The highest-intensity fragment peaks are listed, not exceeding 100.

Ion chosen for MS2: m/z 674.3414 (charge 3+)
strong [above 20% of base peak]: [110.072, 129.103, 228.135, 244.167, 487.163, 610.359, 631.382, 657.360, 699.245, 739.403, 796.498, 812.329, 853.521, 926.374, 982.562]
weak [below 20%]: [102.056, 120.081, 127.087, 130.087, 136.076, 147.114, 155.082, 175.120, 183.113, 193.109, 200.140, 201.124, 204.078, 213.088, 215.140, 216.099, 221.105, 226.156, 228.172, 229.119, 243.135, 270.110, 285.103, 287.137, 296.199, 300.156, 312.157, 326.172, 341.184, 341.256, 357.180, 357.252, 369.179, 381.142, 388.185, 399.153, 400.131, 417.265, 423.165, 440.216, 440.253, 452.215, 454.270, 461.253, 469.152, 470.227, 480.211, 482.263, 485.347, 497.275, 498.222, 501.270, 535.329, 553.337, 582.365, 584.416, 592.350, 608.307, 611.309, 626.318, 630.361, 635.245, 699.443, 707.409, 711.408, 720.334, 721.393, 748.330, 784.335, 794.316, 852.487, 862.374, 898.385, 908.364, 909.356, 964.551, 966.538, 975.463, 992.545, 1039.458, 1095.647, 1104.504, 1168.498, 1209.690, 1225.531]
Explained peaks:
- 699.25: b6
- 926.37: b8
- 244.17: y2
- 812.33: b7
- 853.52: y8
- 982.56: y9
- 129.10: y1-H2O
- 228.14: internal IN
- 110.07: immonium H
- 487.16: b4
- 796.50: y7
- 862.37: b8-CH4SO
- 200.14: internal IN-CO
- 213.09: internal PD
- 553.34: internal PDVKI
- 147.11: y1
- 369.18: internal GPDV
- 635.25: b6-CH4SO
- 584.42: y5
- 226.16: y2-H2O
- 964.55: y9-H2O
- 285.10: b2
- 357.25: y3
- 1095.65: y10
- 485.35: y4
- 270.11: internal GPD
- 440.25: internal PDVK
- 748.33: b7-CH4SO
- 1039.46: b9
- 102.06: immonium E
- 243.14: internal IE
- 215.14: internal IE-CO
- 312.16: internal PDV
- 1168.50: b10
- 400.13: b3
- 127.09: internal GP-CO
- 784.34: a7
- 130.09: y1-NH3
- 794.32: b7-H2O
- 228.17: internal VK
- 221.11: b2-CH4SO
- 699.44: y6
- 440.22: internal PDIN
- 1209.69: y11
- 1104.50: b10-CH4SO
- 357.18: internal NIE
- 975.46: b9-CH4SO
- 908.36: b8-H2O
- 1225.53: b11
- 300.16: internal IEG
- 469.15: b4-H2O
- 229.12: internal DI
- 399.15: internal EGPD
- 341.26: internal VKI
- 326.17: internal PDI
- 201.12: internal DI-CO
- 423.17: b4-CH4SO
- 155.08: internal GP
Sequences that fit:
1. HM(+15.99)DSPDINIEGPDVKIPK (confidence 0.99)
Mods: oxidation on M2; Monoisotopic mass: 2019.9935 Da; Mass error: +4.4 ppm; Organism: Homo sapiens

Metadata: The origin of the sample is Homo sapiens. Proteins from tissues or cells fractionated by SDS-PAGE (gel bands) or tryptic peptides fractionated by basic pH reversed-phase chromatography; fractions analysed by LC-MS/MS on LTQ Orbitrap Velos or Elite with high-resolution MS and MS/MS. The technique used to fragment the peptides was HCD.